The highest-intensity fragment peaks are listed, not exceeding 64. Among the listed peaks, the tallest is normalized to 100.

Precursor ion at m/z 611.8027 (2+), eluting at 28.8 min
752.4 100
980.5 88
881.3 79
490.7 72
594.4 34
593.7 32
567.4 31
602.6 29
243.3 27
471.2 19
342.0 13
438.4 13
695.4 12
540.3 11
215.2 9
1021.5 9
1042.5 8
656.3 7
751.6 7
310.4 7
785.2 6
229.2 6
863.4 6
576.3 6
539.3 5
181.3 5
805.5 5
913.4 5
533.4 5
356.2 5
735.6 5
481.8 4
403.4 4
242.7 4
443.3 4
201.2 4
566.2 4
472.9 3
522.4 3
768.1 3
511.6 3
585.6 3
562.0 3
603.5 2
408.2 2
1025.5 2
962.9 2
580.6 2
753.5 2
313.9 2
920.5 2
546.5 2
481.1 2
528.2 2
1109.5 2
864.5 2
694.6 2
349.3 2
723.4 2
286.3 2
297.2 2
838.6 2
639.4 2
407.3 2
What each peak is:
  181.3 y1 +R(+6.02)
  310.4 y2 +E
  438.4 y3 +Q
  567.4 y4 +E
  695.4 y5 +Q
  752.4 y6 +G
  881.3 y7 +E
  980.5 y8 +V
  490.7 y8++
  243.3 b2 +LE
  342.0 b3 +V
  471.2 b4 +E
  656.3 b6 +GQ
  785.2 b7 +E
  913.4 b8 +Q
  1042.5 b9 +E
  863.4 y7-H2O
  1025.5 b9-NH3
  215.2 a2
  443.3 a4
  602.6 p-H2O++
  753.5 y6 M+1
Rank 1: LEVEGQEQER(+6.02)
Reliability: 99%
Could also be: none close
Chemical formula: C43[13C]6H81N15O21
Calculated monoisotopic mass: 1221.5933 Da
Precursor mass error: -2.0 ppm
Protein: Caldesmon 1 (Cald1, E9QA15)
Order taken from the database: L1-E2

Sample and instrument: The sample under study is from Mus musculus. TtT/GF cells SILAC-labelled (light Arg/Lys vs 13C6 Arg/Lys); vehicle (light) mixed with TGFβ or SB431542 (heavy) samples; proteins fractionated into about 24 fractions; LC-MS/MS on LTQ Orbitrap. The sample: strain: TtT/GF; material: cultured cells; silac mix: vehicle (light) and TGFβ (heavy); fraction: fraction 2. The proteins had been digested by trypsin. Instrument | LTQ Orbitrap. Expect fragment mass errors of up to 0.5 m/z.